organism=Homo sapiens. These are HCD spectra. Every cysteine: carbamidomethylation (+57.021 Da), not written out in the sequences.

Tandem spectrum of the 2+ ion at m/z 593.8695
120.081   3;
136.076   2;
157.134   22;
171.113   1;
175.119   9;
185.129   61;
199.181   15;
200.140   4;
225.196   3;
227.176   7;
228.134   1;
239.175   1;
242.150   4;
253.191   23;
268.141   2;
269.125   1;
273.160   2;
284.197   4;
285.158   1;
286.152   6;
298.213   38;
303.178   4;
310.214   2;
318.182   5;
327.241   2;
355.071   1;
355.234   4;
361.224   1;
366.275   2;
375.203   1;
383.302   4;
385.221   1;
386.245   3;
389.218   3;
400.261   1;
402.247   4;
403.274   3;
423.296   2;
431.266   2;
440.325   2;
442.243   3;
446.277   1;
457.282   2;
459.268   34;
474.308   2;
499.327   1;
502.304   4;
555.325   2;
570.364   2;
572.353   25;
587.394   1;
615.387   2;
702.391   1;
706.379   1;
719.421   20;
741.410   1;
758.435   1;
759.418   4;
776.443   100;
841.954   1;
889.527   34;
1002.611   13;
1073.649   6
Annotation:
m/z 776.443: y7
m/z 185.129: b2
m/z 298.213: b3
m/z 459.268: y4
m/z 889.527: y8
m/z 572.353: y5
m/z 157.134: a2
m/z 719.421: y6
m/z 199.181: internal-LL-CO
m/z 1002.611: y9
m/z 175.119: y1
m/z 227.176: internal-LL
m/z 1073.649: y10
m/z 286.152: y2-NH3
m/z 318.182: internal-LGF
m/z 402.247: y3
m/z 303.178: y2
m/z 355.234: internal-ALLG
m/z 200.140: internal-VQ-CO
m/z 759.418: y7-NH3
m/z 284.197: internal-LLG
m/z 442.243: y4-NH3
m/z 120.081: imm(F)
m/z 615.387: b6
m/z 431.266: internal-LLGF
m/z 555.325: y5-NH3
m/z 228.134: internal-VQ
m/z 375.203: internal-GFLG
m/z 587.394: a6
m/z 171.113: internal-LG
m/z 285.158: internal-GVQ
m/z 702.391: y6-NH3
m/z 385.221: y3-NH3
Putative peptide: IALLGFLGVQR
Assignment confidence: firm
Monoisotopic mass: 1185.7234 Da | Precursor mass error: +0.9 ppm | Matched intensity: 84% | Bonds covered: 10 of 10 | Source protein: Alsin (ALS2, Q96Q42) | Location: 1517-1527 | Taxon: Homo sapiens